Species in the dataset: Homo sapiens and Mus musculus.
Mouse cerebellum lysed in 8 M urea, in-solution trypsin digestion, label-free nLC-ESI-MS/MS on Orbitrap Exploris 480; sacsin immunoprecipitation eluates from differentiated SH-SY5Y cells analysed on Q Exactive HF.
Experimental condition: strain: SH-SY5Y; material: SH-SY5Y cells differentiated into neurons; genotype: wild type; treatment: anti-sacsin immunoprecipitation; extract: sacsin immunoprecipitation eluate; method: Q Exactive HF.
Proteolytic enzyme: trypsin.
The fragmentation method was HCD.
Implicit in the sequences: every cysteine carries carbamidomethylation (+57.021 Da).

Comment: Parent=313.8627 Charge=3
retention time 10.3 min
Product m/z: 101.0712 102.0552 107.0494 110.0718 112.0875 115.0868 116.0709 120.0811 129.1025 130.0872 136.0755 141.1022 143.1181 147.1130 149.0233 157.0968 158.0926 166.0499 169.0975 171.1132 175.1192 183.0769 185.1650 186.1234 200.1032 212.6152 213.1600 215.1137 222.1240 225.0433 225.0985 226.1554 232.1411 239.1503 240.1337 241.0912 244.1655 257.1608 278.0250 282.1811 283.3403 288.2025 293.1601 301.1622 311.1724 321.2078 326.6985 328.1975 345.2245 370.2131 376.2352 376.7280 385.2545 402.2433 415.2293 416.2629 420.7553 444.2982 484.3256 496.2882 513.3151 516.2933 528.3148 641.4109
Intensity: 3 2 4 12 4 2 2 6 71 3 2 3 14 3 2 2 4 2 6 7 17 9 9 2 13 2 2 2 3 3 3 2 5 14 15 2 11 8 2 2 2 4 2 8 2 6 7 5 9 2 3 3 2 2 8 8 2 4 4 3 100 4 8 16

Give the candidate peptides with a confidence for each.
VAQKPALGR
ID confidence: 99%
Other contenders: none

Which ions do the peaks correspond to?
y1 +R	175.1192
y2 +G	232.1411
y3 +L	345.2245
y4 +A	416.2629
y5 +P	513.3151
y5^2	257.1608
y6 +K	641.4109
y6^2	321.2078
y8^2 +AQ	420.7553
b2 +VA	171.1132
y1-NH3	158.0926
y2-NH3	215.1137
y3-NH3	328.1975
y5-NH3	496.2882
y7-NH3^2	376.7280
a2	143.1181
int(PA-CO)	141.1022
int(PA)	169.0975
int(AQ)	200.1032
int(KP)	226.1554
int(PAL)	282.1811
imm(Q)	101.0712
imm(R-NH3)	112.0875

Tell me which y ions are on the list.
y1, y2, y3, y4, y5, y6 and y8.